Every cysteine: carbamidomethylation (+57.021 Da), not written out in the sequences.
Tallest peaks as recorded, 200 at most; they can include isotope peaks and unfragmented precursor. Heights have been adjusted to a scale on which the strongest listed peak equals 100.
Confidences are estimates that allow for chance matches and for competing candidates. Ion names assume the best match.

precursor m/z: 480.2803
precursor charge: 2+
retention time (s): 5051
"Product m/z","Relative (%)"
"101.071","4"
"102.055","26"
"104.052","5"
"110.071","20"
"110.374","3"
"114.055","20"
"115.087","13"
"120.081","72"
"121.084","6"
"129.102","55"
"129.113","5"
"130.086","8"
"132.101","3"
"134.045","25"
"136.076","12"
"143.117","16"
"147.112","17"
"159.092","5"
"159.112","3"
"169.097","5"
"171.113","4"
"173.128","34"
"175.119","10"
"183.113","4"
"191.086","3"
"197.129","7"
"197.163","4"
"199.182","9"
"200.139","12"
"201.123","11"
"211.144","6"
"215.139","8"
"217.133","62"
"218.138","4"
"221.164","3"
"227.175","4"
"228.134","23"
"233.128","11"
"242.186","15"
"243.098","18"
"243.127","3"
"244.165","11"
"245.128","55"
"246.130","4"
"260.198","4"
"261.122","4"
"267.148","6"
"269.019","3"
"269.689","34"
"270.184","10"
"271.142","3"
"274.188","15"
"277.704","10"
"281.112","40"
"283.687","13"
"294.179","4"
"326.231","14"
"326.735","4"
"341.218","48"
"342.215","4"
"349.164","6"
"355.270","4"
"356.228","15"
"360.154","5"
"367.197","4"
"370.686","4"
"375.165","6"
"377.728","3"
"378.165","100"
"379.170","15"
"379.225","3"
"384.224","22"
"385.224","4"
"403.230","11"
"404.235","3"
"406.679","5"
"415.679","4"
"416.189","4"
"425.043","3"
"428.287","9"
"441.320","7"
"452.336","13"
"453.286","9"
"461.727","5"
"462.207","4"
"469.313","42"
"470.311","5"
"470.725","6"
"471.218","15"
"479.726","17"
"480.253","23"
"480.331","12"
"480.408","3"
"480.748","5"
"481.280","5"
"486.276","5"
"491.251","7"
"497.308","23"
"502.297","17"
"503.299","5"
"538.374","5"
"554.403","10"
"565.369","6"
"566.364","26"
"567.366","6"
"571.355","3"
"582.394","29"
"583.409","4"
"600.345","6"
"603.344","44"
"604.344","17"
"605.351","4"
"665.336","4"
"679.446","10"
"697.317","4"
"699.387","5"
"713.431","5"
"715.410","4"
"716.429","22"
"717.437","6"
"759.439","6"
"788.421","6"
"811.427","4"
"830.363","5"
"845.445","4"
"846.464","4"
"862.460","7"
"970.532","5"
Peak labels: 134.045 = y1, 281.112 = y2, 378.165 = y3, 491.251 = y4, 846.464 = y7, 242.186 = b2, 356.228 = b3, 469.313 = b4, 582.394 = b5, 679.446 = b6, 360.154 = y3-H2O, 565.369 = b5-NH3, 441.320 = a4, 554.403 = a5, 341.218 = internal-NII, 120.081 = imm F, 121.084 = imm F M+1, 379.170 = y3 M+1
Best candidate: IKNIIPFD (prob. 99%)
Modifications: none
Chemical formula: C46H74N10O12
Monoisotopic mass: 958.5488 Da
Bond coverage: 7 of 7
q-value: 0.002
Neutral mass: 958.546 Da

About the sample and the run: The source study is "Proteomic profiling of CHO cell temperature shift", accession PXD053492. The sample material stems from Cricetulus griseus. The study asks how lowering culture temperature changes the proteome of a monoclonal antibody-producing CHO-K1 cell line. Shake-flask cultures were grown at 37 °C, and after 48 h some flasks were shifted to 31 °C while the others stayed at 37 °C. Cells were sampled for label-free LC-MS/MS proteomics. Conditions of this sample: strain: CHO-K1 (monoclonal antibody producing); material: cells; medium: SFM-II; treatment: 37 °C (no shift). Proteins were digested with trypsin. Instrument: Orbitrap Eclipse; fragmentation: HCD.